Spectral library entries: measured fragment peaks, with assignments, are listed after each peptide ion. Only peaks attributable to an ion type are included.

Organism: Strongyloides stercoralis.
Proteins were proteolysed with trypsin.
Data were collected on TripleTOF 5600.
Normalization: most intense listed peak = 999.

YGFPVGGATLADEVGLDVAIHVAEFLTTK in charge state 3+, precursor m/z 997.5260
120.081 375 Imm-F
169.133 259 internal-PV-CO
197.127 106 internal-PV
221.091 173 b2
248.162 163 y2
349.207 185 y3
368.159 365 b3
401.219 106 internal-GFPV
462.294 106 y4
465.205 135 b4
483.254 148 internal-PVGGAT
536.289 192 a5
564.272 221 b5
609.360 204 y5
621.308 240 b6
738.414 144 y6
749.348 154 b8
809.429 336 y7
875.140 999 y26^3+
908.513 202 y8
924.162 211 y27^3+
963.490 166 b10
979.021 115 y18^2+
1014.523 204 y19^2+
1045.568 961 y9
1121.608 279 y21^2+
1158.647 174 y10
1214.144 500 y24^2+
1229.683 269 y11
1278.588 115 b13
1312.211 500 y26^2+
1328.757 144 y12
1443.780 243 y13
1556.891 115 y14
1613.894 211 y15
2028.083 358 y19
2141.140 262 y20
2313.265 221 y22
2370.266 387 y23
Confidence: 0.99

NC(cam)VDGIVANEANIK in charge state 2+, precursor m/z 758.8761
247.083 59 a2
275.082 582 b2
357.126 43 b3-NH3
374.153 266 b3
374.233 83 y3
429.175 52 internal-NEAN
445.277 123 y4
489.175 65 b4
546.205 67 b5
556.316 46 y5-H2O
631.291 116 a6
659.276 80 b6
688.372 138 y6
742.378 51 y7-NH3
841.445 49 y8-NH3
858.471 999 y8
971.570 90 y9
1028.586 313 y10
1126.564 66 y11-NH3
1143.533 89 b11
1143.608 771 y11
1224.668 53 y12-H2O
1242.676 603 y12
1370.644 43 b13
Confidence: 0.99

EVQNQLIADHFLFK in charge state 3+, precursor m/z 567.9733
101.070 121 Imm-Q
120.080 49 Imm-F
147.113 47 y1
201.124 291 a2
211.108 147 b2-H2O
228.133 51 internal-VQ
229.120 66 b2
243.109 183 internal-QN
294.181 133 y2
324.131 75 internal-ADH
339.168 299 b3-H2O
356.195 106 internal-NQL
400.164 49 internal-DHF
407.265 51 y3
471.197 103 internal-ADHF
552.308 88 y9^2+
554.336 130 y4
561.973 58 precursor-H2O^3+
581.269 122 b5-H2O
607.348 64 y10-H2O^2+
691.400 181 y5
694.356 87 b6-H2O
728.398 106 y12-H2O^2+
806.419 125 y6
859.443 48 y7-H2O
877.459 999 y7
990.547 656 y8
1103.627 222 y9
1214.665 135 y10-NH3
1231.682 75 y10
1328.714 73 y11-NH3
1345.741 582 y11
1456.773 488 y12-NH3
1473.789 381 y12
Confidence: 0.99